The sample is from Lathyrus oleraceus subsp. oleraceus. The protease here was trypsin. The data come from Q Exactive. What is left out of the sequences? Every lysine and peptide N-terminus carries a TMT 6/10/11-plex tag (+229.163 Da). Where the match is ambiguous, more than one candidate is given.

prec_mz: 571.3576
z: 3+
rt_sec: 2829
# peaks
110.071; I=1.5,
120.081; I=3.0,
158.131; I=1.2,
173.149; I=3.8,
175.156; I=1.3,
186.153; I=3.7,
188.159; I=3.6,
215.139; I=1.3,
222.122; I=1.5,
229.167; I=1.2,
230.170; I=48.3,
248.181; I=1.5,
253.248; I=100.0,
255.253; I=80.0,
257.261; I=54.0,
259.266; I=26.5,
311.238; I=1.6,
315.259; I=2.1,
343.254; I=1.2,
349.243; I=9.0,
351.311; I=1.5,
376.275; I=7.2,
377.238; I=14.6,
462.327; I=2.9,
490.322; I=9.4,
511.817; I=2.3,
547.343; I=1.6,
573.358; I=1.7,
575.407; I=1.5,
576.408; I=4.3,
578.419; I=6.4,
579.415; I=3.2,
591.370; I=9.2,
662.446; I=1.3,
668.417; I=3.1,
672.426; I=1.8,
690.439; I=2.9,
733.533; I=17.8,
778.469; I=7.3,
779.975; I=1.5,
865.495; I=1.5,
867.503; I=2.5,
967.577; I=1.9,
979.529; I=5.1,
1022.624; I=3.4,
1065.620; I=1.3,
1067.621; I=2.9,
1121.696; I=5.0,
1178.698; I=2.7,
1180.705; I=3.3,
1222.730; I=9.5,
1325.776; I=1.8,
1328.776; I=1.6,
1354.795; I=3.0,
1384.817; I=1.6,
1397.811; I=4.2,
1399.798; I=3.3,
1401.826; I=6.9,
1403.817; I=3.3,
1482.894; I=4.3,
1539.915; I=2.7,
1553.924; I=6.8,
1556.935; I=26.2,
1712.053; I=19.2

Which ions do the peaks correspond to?
F immonium at 120.08; tag ion at 230.17; a1 at 349.24; y1 at 376.28; b1 at 377.24; a2 at 462.33; b2 at 490.32; y5^2+ at 511.82; b3-18 at 573.36; b3 at 591.37; a4 at 662.45; y8^2+ at 668.42; b4-18 at 672.43; b4 at 690.44; y2 at 733.53; b7 at 979.53; y5 at 1022.62; y6 at 1121.70; y7 at 1222.73; precursor at 1712.05

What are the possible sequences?
FLTVSSDKK
Estimated probability: 99%

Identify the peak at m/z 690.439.
Identity of m/z 690.439: b4 - the first 4 residues (FLTV), charge 1+.